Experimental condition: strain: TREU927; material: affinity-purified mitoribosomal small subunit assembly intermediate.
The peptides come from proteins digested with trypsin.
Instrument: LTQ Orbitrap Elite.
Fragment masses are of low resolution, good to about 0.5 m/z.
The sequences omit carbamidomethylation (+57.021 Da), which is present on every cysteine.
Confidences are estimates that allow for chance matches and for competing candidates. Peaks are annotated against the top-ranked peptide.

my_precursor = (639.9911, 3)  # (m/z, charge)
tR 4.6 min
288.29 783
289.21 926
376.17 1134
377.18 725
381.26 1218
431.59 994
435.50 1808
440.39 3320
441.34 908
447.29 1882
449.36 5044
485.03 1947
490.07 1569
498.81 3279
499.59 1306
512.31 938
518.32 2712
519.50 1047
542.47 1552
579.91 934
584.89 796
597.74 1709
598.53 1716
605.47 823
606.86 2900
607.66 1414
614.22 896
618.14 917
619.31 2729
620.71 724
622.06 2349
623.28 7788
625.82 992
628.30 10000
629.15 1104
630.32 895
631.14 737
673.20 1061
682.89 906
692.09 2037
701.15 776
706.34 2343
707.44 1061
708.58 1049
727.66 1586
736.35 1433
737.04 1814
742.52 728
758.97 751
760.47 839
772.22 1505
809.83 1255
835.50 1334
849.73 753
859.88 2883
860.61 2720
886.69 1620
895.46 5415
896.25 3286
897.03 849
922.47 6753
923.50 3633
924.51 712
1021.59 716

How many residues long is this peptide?
20 residues long.

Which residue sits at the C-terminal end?
The residue is arginine (R).

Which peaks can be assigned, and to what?
289.21 y3 +GGR | 376.17 y4 +S | 447.29 y5 +A | 518.32 y6 +A | 619.31 y7 +T | 706.34 y8 +S | 835.50 y9 +E | 922.47 y10 +S | 1021.59 y11 +V | 579.91 y12²⁺ +H | 623.28 y13²⁺ +S | 673.20 y14²⁺ +V | 758.97 y16²⁺ +TA | 859.88 y18²⁺ +TT | 895.46 y19²⁺ +A | 760.47 b8 | 498.81 b10²⁺ +HV | 542.47 b11²⁺ +S | 606.86 b12²⁺ +E | 701.15 b14²⁺ +ST | 736.35 b15²⁺ +A | 772.22 b16²⁺ +A | 742.52 b8-H2O | 449.36 b9²⁺ or y14³⁺ | 519.50 y6 13C | 707.44 y8 13C | 923.50 y10 13C

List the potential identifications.
KATTTAVSHVSESTAASGGR
Confidence: 99%
Other candidates: none found

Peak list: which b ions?
b8, b10, b11, b12, b14, b15 and b16.

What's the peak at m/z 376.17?
m/z 376.17: y4, the last 4 residues (SGGR), charge 1+.

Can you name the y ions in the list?
y3, y4, y5, y6, y7, y8, y9, y10, y11, y12, y13, y14, y16, y18 and y19.